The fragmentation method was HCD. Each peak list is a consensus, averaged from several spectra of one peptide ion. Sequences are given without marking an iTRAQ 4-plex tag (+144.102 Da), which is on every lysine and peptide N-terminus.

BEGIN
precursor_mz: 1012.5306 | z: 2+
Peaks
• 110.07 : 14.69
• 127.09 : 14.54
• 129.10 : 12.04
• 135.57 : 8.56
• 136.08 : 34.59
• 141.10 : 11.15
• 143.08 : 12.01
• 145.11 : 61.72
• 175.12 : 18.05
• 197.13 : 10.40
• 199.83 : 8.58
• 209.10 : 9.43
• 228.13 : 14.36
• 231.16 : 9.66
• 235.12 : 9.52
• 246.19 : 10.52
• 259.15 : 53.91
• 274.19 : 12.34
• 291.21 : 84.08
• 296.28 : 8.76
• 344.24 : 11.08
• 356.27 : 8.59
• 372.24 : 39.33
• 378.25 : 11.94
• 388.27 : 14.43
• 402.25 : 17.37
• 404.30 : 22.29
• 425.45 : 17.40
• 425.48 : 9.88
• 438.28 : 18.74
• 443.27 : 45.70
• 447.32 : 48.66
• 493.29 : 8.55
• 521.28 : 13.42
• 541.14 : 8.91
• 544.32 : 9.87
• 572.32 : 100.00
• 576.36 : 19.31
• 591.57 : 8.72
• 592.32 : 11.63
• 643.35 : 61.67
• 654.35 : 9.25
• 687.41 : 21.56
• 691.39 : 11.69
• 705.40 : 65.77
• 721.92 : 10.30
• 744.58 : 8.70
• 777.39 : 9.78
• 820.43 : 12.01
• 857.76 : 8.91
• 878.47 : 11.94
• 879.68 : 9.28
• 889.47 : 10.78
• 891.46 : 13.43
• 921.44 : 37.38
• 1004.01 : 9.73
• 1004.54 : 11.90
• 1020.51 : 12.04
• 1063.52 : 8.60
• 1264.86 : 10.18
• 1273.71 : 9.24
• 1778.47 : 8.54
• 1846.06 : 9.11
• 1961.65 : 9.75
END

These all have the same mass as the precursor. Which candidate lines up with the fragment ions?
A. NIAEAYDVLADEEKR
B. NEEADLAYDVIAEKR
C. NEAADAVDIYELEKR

Result: A, NIAEAYDVLADEEKR. b and y ions matched to peaks: 14 for A, 4 for B and 4 for C.

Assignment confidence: confident, 99%
Peak assignments: y1 at 175.12, y2 at 447.32, y3 at 576.36, y4 at 705.40, y5 at 820.43, y6 at 891.46, y7 at 1004.54, b1 at 259.15, b2 at 372.24, b3 at 443.27, b4 at 572.32, b5 at 643.35, b7 at 921.44, b8 at 1020.51, a1 at 231.16, a2 at 344.24, a4 at 544.32, p-NH3²⁺ at 1004.01, int EK at 402.25, immonium Y at 136.08, tag ion at 145.11